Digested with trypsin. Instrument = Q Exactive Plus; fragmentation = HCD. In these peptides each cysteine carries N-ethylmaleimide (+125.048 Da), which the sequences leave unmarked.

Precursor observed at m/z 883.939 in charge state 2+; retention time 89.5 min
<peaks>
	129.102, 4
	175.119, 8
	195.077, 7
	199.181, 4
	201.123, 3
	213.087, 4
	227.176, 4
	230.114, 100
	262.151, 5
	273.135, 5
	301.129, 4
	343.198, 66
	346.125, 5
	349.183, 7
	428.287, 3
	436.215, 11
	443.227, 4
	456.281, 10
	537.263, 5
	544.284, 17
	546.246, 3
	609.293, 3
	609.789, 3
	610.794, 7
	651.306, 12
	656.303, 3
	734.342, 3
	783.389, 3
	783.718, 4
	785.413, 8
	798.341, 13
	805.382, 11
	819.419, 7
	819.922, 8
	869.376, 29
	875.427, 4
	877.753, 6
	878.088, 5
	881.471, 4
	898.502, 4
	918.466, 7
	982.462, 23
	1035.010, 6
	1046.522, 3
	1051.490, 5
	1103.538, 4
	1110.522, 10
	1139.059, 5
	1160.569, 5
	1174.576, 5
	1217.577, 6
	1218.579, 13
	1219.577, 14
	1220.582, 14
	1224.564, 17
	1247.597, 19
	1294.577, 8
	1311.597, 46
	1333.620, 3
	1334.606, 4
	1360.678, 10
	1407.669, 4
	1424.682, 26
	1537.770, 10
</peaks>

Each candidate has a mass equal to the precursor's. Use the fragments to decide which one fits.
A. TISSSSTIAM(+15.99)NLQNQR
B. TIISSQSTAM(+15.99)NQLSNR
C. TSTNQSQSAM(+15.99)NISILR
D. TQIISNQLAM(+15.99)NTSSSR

Best fit: D
Matches (b and y ions) = 1 for A, 1 for B, 1 for C and 20 for D.

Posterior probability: 0.99
Ions assigned: 175.119: y1, 199.181: int(II-CO), 201.123: int(IS), 213.087: b2-NH3, 227.176: int(II), 230.114: b2, 262.151: y2, 343.198: b3, 349.183: y3, 428.287: a4, 436.215: y4, 443.227: int(ISNQ), 456.281: b4, 537.263: y5, 651.306: y6, 656.303: y12²⁺, 734.342: y7-CH4SO, 785.413: b7, 798.341: y7, 805.382: y8-CH4SO, 869.376: y8, 875.427: precursor-NH3²⁺, 881.471: b8-NH3, 898.502: b8, 918.466: y9-CH4SO, 982.462: y9, 1046.522: y10-CH4SO, 1110.522: y10, 1160.569: y11-CH4SO, 1224.564: y11, 1247.597: y12-CH4SO, 1294.577: y12-NH3, 1311.597: y12, 1360.678: y13-CH4SO, 1424.682: y13, 1537.770: y14